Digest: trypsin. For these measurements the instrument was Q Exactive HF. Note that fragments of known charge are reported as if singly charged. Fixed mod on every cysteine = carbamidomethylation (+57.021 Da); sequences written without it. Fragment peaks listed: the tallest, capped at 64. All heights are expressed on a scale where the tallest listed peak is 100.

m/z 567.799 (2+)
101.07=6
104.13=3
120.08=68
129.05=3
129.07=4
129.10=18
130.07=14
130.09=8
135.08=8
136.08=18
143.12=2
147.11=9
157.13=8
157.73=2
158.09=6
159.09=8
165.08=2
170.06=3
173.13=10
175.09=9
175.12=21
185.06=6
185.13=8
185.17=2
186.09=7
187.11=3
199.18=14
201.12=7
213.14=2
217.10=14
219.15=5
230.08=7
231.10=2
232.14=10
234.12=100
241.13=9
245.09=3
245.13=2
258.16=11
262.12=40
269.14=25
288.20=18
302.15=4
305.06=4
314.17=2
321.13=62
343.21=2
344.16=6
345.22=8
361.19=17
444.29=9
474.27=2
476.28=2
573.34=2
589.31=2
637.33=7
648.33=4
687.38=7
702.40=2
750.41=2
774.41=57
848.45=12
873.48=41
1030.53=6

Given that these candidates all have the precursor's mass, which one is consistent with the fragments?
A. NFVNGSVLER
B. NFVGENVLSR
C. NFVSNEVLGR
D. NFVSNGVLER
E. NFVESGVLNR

C, which is NFVSNEVLGR.

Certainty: 99%
Interpreted peaks: imm(F) = 120.08, y1-NH3+ = 158.09, y1+ = 175.12, int VS = 187.11, y2+ = 232.14, a2+ = 234.12, b2-NH3+ = 245.09, b2+ = 262.12, b3-NH3+ = 344.16, y3+ = 345.22, b3+ = 361.19, y4+ = 444.29, y5+ = 573.34, y6+ = 687.38, y7+ = 774.41, y8+ = 873.48